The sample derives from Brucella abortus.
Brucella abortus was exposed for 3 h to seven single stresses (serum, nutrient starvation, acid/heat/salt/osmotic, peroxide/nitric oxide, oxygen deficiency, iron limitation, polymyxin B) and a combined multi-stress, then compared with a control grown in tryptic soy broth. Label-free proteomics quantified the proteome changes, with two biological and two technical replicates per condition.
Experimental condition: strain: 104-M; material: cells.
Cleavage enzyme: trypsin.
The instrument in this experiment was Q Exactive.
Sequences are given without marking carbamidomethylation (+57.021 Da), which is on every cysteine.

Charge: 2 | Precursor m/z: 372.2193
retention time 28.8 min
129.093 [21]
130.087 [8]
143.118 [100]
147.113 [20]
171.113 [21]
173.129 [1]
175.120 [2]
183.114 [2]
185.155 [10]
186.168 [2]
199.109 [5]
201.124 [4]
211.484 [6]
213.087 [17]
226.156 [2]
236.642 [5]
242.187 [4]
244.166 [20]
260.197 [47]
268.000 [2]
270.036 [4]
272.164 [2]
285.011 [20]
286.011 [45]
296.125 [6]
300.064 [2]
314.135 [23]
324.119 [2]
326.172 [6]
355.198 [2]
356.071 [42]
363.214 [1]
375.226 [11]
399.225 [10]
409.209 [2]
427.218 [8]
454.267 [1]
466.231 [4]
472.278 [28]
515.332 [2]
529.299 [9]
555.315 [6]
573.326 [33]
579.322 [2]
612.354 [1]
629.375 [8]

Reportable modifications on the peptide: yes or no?
No, nothing to report.

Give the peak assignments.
[(147.11, "y1"), (260.20, "y2"), (375.23, "y3"), (472.28, "y4"), (236.64, "y4^2"), (573.33, "y5"), (171.11, "b2"), (272.16, "b3"), (130.09, "y1-NH3"), (242.19, "y2-H2O"), (454.27, "y4-H2O"), (555.32, "y5-H2O"), (466.23, "b5-H2O"), (143.12, "a2"), (244.17, "a3"), (363.21, "precursor-H2O^2"), (199.11, "int TP"), (213.09, "int PD"), (296.13, "int TPD-H2O"), (314.14, "int TPD"), (326.17, "int PDI"), (427.22, "int ITPD")]

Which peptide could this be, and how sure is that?
1. GITPDIK, confident, 99%

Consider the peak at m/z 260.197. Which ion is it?
The signal at m/z 260.197 corresponds to y2, namely the last 2 residues (IK), charge 1+.